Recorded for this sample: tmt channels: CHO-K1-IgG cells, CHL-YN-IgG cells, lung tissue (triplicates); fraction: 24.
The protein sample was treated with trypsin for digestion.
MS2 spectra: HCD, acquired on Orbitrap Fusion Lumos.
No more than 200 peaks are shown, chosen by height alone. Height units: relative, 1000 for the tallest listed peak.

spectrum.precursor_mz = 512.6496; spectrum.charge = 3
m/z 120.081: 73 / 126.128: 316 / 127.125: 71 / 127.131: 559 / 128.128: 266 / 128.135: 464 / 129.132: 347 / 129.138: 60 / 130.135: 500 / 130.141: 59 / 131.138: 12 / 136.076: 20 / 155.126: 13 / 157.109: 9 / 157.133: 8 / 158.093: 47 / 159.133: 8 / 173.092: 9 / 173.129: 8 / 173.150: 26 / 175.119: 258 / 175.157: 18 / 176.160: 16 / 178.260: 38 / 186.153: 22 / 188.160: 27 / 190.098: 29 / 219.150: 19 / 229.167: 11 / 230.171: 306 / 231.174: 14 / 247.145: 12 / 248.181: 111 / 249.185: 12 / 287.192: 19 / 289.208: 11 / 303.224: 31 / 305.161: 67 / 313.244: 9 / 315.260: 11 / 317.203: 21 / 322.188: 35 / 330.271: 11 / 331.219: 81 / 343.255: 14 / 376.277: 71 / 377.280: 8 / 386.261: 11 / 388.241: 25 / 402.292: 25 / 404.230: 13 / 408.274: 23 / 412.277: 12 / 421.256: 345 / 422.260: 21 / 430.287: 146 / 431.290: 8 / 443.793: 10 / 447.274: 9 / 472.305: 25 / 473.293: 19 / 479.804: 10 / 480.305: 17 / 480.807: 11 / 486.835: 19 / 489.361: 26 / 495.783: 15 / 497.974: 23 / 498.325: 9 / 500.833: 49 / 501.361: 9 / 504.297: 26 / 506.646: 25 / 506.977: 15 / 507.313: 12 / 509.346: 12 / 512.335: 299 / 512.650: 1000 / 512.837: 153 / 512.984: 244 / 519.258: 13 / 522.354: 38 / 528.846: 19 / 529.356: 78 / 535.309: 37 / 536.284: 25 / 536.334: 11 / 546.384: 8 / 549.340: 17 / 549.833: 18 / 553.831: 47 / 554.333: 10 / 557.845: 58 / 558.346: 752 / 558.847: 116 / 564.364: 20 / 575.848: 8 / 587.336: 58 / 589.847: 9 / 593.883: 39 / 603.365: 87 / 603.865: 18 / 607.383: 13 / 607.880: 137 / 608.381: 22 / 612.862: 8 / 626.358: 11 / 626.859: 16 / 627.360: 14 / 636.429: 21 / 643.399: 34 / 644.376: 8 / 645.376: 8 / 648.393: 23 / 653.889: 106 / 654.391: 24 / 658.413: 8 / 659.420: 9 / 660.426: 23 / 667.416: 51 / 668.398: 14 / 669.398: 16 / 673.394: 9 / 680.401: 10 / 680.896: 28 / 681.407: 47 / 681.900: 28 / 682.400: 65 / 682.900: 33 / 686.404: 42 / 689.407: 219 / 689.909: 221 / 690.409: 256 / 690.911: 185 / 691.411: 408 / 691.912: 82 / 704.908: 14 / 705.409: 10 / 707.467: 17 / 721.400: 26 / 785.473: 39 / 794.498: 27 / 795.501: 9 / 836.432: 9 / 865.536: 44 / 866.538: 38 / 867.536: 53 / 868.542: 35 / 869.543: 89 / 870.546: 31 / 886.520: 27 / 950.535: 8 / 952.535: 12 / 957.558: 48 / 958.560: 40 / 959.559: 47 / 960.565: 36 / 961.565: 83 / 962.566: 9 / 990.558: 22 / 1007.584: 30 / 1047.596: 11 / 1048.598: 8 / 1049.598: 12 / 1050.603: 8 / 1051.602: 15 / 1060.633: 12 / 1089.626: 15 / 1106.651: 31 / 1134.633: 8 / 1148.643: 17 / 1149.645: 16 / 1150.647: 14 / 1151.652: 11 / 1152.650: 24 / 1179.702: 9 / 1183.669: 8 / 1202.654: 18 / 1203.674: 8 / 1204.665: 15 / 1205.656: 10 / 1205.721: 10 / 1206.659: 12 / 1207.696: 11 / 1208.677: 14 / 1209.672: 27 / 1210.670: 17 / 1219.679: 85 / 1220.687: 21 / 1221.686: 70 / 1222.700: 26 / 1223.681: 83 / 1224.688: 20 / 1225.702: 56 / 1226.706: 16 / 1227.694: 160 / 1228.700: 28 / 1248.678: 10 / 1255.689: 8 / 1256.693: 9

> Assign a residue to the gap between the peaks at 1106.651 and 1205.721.
The spacing of 99.070 matches valine (V), whose residue mass is 99.068.

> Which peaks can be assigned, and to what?
175.119: y1 +R
322.188: y2 +F
421.256: y3 +V
536.284: y4 +D
447.274: y5²⁺ +K(+229.16)
1007.584: y6 +N
504.297: y6²⁺
1106.651: y7 +V
553.831: y7²⁺
1205.721: y8 +V
603.365: y8²⁺
331.219: b1 +(+229.16)-T
430.287: b2 +V
529.356: b3 +V
643.399: b4 +N
500.833: b5²⁺ +K(+229.16)
558.346: b6²⁺ +D
607.880: b7²⁺ +V
157.109: y1-H2O
158.093: y1-NH3
305.161: y2-NH3
404.230: y3-NH3
519.258: y4-NH3
990.558: y6-NH3
495.783: y6-NH3²⁺
1089.626: y7-NH3
412.277: b2-H2O
549.340: b6-H2O²⁺
549.833: b6-NH3²⁺
303.224: a1
402.292: a2
501.361: a3
506.646: parent-H2O³⁺
512.650: parent³⁺
219.150: VF-CO internal
247.145: VF internal
472.305: NK(+229.16) internal
473.293: K(+229.16)D internal
587.336: NK(+229.16)D internal
686.404: VNK(+229.16)D internal
120.081: immonium F
230.171: intact tag
126.128: reporter ion
127.125: reporter ion
127.131: reporter ion
128.128: reporter ion
128.135: reporter ion
129.132: reporter ion
129.138: reporter ion
130.135: reporter ion
130.141: reporter ion
131.138: reporter ion
231.174: intact tag 13C
422.260: y3 13C
431.290: b2 13C
506.977: parent-H2O³⁺ 13C
507.313: parent-H2O³⁺ 13C2
512.984: parent³⁺ 13C
554.333: y7²⁺ 13C
558.847: b6²⁺ 13C
603.865: y8²⁺ 13C
608.381: b7²⁺ 13C

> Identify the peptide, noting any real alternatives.
(+229.16)-TVVNK(+229.16)DVFR [99%]

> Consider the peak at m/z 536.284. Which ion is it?
m/z 536.284 is labelled y4, which refers to the last 4 residues (DVFR), charge 1+.

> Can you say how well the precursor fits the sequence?
theoretical_mz=512.6485; error=+2.1 ppm.